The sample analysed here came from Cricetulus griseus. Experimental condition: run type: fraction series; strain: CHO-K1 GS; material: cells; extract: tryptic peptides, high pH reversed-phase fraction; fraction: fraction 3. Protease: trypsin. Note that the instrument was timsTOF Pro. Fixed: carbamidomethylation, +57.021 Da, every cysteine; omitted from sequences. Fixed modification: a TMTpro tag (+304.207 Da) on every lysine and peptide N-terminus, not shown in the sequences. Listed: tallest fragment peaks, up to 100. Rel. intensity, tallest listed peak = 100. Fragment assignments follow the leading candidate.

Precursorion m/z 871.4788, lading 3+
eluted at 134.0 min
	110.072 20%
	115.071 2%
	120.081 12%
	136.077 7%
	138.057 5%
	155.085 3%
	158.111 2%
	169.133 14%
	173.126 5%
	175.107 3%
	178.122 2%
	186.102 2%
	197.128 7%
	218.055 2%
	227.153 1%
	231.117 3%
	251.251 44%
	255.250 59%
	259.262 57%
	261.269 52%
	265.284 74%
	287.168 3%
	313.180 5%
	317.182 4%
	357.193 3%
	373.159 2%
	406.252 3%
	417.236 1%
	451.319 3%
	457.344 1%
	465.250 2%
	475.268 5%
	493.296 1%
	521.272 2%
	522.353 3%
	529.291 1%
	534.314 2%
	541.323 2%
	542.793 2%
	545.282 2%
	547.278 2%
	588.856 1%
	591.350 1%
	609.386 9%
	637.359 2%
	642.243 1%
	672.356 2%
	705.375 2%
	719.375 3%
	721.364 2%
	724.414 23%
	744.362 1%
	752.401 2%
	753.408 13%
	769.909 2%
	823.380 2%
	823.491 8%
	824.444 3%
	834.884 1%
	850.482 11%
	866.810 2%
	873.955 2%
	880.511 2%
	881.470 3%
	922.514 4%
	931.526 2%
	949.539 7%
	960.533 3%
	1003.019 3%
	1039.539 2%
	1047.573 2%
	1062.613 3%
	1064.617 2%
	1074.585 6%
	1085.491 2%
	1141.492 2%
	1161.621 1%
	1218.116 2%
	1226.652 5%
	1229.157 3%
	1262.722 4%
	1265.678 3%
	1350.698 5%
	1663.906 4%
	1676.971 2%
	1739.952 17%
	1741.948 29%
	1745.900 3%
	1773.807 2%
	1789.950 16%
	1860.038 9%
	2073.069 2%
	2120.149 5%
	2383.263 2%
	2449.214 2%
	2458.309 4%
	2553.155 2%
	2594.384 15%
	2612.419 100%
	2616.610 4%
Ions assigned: 451.319 y1 +K | 522.353 y2 +A | 609.386 y3 +S | 724.414 y4 +D | 823.491 y5 +V | 960.533 y6 +H | 1074.585 y7 +N | 1350.698 y9 +FE | 719.375 y10 2+ +S | 1663.906 y12 +IL | 1860.038 y14 +PV | 2120.149 y16 +PY | 493.296 b2 +TS | 753.408 b4 +PY | 949.539 b6 +PV | 1062.613 b7 +I | 1262.722 b9 +LS | 1789.950 b13 | 529.291 y7-NH3 2+ | 931.526 b6-H2O | 2073.069 b16-H2O | 2612.419 prec | 110.072 imm H | 120.081 imm F | 136.077 imm Y
Possible sequences:
#1 TSPYPVILSFENHVDSAK, 0.99
Formula: C107[13C]14H188N24[15N]4O35
Precursor error: +0.1 ppm
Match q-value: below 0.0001
Observed mass: 2611.415 Da
Residues the ladder does not order: T1-S2, P3-Y4, P5-V6, F10-E11